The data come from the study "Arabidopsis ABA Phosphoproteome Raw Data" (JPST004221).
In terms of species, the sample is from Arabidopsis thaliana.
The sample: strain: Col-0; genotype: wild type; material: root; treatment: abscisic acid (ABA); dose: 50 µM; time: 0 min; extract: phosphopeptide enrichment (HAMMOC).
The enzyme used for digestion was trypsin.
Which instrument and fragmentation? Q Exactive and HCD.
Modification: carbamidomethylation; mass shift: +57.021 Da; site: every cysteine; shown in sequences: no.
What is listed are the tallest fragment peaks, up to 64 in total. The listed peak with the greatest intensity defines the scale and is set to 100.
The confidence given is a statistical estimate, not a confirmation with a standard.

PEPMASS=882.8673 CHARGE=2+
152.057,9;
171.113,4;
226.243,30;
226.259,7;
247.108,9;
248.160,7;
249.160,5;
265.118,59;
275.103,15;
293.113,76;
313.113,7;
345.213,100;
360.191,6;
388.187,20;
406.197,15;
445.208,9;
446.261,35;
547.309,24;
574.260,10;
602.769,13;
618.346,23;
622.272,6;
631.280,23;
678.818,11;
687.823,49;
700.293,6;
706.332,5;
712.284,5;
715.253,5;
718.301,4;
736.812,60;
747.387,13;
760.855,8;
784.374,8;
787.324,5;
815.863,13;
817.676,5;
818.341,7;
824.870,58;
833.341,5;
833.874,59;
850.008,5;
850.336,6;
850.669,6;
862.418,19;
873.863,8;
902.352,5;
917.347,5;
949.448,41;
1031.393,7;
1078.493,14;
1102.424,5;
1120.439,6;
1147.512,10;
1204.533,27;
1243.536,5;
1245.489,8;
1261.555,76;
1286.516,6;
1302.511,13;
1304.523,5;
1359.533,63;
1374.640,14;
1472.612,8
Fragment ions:
248.160,y2 +TK
345.213,y3 +P
446.261,y4 +T
547.309,y5 +T
618.346,y6 +A
747.387,y7 +E
862.418,y8 +D
949.448,y9 +S
1078.493,y10 +E
1245.489,y11 +S(ph)
1302.511,y12 +G
1359.533,y13 +G
1472.612,y14 +L
736.812,y14++
818.341,y15++ +Y
293.113,b2 +EY
406.197,b3 +L
1147.512,y11-H3PO4
574.260,y11-H3PO4++
1204.533,y12-H3PO4
602.769,y12-H3PO4++
1261.555,y13-H3PO4
631.280,y13-H3PO4++
1374.640,y14-H3PO4
687.823,y14-H3PO4++
275.103,b2-H2O
388.187,b3-H2O
445.208,b4-H2O
718.301,b7-H3PO4
1120.439,b11-H3PO4
265.118,a2
833.874,p-H3PO4++
873.863,p-H2O++
171.113,internal LG
Call: EYLGGS(ph)ESDEATTPTK
Posterior probability: 0.99
Modifications: phosphorylation on S6
Chemical formula: C70H110N17O34P
Backbone bonds with an ion: 14 of 15
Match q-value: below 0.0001
Measured neutral mass: 1763.720 Da